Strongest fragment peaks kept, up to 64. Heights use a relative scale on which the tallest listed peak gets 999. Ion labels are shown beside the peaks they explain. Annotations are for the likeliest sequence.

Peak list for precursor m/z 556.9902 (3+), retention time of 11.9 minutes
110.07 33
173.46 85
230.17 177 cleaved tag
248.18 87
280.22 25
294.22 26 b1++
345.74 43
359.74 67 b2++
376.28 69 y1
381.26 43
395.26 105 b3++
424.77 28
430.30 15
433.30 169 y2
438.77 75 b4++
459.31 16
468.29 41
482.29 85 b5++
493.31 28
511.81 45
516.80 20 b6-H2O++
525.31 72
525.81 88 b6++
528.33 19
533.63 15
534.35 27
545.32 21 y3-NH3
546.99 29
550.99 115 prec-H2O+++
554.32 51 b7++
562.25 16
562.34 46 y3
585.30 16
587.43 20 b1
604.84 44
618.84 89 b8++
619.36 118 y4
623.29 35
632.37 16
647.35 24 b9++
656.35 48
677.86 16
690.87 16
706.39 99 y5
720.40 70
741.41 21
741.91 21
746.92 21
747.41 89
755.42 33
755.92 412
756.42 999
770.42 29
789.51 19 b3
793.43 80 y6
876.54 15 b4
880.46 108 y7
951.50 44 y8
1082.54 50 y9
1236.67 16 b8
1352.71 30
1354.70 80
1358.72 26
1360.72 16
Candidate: (+229.16)-K(+229.16)MASSSGEGK(+229.16) [secure, 99%]
Mods: a TMT 6/10/11-plex tag on the N-terminus, a TMT 6/10/11-plex tag on K1 and a TMT 6/10/11-plex tag on K10
Elemental formula: C62[13C]12H128N15[15N]3O22S
Monoisotopic mass: 1667.9485 Da
Error: +0.2 ppm
Backbone bonds with an ion: 9 of 9
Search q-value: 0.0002
From protein: NADPH--cytochrome P450 reductase (POR, P16435)
Position in protein: 404-413
Species: Homo sapiens
Observed mass: 1667.949 Da
Order not shown by the fragments: none

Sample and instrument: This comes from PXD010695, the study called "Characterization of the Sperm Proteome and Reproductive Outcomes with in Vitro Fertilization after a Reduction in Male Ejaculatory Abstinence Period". Species of origin: Homo sapiens. The study asks why semen from a short ejaculatory abstinence gives better sperm quality and IVF outcomes. Normal men gave a semen sample after 3–7 days of abstinence and a second one after 1–3 hours, and sperm proteomes and protein lysine modifications were compared between the two abstinence periods. Conditions of this sample: material: sperm from semen; clinical group: normal. The peptides result from digestion with trypsin. Precursors were fragmented using HCD; instrument: Orbitrap Fusion.